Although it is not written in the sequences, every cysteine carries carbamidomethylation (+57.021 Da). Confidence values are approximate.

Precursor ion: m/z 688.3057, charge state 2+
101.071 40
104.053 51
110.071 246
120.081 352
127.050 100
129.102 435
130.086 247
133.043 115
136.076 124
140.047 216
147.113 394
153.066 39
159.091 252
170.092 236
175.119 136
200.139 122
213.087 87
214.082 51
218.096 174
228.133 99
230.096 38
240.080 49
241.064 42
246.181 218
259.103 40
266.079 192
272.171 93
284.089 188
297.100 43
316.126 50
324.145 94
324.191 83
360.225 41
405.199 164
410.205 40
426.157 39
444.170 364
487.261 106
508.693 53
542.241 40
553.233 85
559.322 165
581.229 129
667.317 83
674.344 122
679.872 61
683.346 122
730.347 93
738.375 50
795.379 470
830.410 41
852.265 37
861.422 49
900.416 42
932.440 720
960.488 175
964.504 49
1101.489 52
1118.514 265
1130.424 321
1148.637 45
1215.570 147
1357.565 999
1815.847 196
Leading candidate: CPWHGACFNVK - 0.99
Mods: only the fixed ones
Mass error: +0.5 ppm
Intensity explained: 52%
Backbone bonds with an ion: 8 of 10
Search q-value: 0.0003
From protein: Rieske domain-containing protein (NEMVEDRAFT_v1g86396, A7RMA2)
Residues: 66-76
Taxon: Nematostella vectensis
Neutral mass: 1374.597 Da
Stretches of unproven order: G5-A6, C7-F8
Peak annotations:
  110.071 imm H
  120.081 imm F
  129.102 y1-H2O
  130.086 y1-NH3
  133.043 a1
  147.113 y1
  159.091 imm W
  230.096 a2
  240.080 b2-H2O
  246.181 y2
  324.145 internal WH
  360.225 y3
  426.157 b3-H2O
  444.170 b3
  508.693 b8^2+
  553.233 a4
  581.229 b4
  667.317 y5
  795.379 y7
  932.440 y8
  1101.489 y9-NH3
  1118.514 y9
  1130.424 b9
  1215.570 y10

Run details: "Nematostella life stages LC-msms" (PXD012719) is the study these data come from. The sample material stems from Nematostella vectensis. Protein digestion was performed with trypsin. Instrument for these spectra: Q Exactive. Processing: isotope clusters collapsed and converted to charge 1; other peaks left as measured.